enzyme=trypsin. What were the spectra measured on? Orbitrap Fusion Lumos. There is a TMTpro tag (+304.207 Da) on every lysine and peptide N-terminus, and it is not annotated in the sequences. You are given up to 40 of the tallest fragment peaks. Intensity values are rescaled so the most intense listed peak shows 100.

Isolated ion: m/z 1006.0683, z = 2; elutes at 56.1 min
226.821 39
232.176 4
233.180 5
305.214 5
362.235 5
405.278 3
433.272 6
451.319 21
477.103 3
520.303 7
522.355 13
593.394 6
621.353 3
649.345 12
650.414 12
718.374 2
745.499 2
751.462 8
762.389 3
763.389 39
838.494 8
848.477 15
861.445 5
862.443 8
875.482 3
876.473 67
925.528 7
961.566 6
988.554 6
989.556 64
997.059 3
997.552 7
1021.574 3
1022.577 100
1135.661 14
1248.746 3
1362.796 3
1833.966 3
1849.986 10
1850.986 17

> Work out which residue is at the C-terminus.
Lysine (K)

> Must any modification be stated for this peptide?
Yes, the peptide bears deamidation on Q4.

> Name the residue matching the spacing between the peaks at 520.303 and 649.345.
The difference is 129.042, which corresponds to glutamine (Q) with deamidation, residue mass 129.043.

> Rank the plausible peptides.
  GASQ(+0.98)NIIPSSTGAAK - almost certain

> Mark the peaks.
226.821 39 n/a
232.176 4 n/a
233.180 5 n/a
305.214 5 whole tag
362.235 5 b1
405.278 3 a2
433.272 6 b2
451.319 21 y1
477.103 3 n/a
520.303 7 b3
522.355 13 y2
593.394 6 y3
621.353 3 a4
649.345 12 b4
650.414 12 y4
718.374 2 n/a
745.499 2 n/a
751.462 8 y5
762.389 3 n/a
763.389 39 b5
838.494 8 y6
848.477 15 a6
861.445 5 n/a
862.443 8 n/a
875.482 3 n/a
876.473 67 b6
925.528 7 y7
961.566 6 a7
988.554 6 n/a
989.556 64 b7
997.059 3 p-H2O++
997.552 7 p-NH3++
1021.574 3 n/a
1022.577 100 y8
1135.661 14 y9
1248.746 3 y10
1362.796 3 y11
1833.966 3 n/a
1849.986 10 n/a
1850.986 17 n/a